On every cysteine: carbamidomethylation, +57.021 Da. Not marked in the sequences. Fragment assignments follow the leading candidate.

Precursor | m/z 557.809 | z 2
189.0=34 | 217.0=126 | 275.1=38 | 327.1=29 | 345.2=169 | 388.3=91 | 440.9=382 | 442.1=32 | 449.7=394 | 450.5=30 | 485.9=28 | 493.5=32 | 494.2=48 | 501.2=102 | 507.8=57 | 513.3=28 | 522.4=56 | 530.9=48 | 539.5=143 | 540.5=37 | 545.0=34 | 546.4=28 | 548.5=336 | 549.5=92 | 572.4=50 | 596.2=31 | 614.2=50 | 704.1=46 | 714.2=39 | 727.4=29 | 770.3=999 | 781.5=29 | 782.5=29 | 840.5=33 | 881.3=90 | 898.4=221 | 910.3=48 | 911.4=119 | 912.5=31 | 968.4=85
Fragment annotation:
m/z 275.1: y2 +QK
m/z 388.3: y3 +L
m/z 501.2: y4 +L
m/z 572.4: y5 +A
m/z 770.3: y7 +PT
m/z 898.4: y8 +Q
m/z 449.7: y8 2+
m/z 217.0: b2 +SE
m/z 345.2: b3 +Q
m/z 614.2: b6 +PTA
m/z 727.4: b7 +L
m/z 840.5: b8 +L
m/z 968.4: b9 +Q
m/z 440.9: y8-H2O 2+
m/z 327.1: b3-H2O
m/z 596.2: b6-H2O
m/z 189.0: a2
m/z 548.5: p-H2O 2+
Peptide candidates: {"SEQPTALLQK": "99%"}
Modifications: none
Matched intensity: 74%
Bond coverage: 7 of 9
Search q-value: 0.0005
Protein match: Expressed protein (OSJNBb0021K20.22, Q0DR38)
Location: 30-39
Organism: Oryza sativa

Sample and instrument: Derived from Oryza sativa. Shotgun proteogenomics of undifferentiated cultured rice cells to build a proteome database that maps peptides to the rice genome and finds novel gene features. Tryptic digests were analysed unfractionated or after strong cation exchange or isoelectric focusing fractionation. Experimental condition: material: undifferentiated cultured cells; extract: tryptic digest; fraction: SCX fraction 2. Cleavage enzyme: trypsin. Instrument = LTQ Orbitrap. MS2 resolution: low (0.5 m/z tolerance).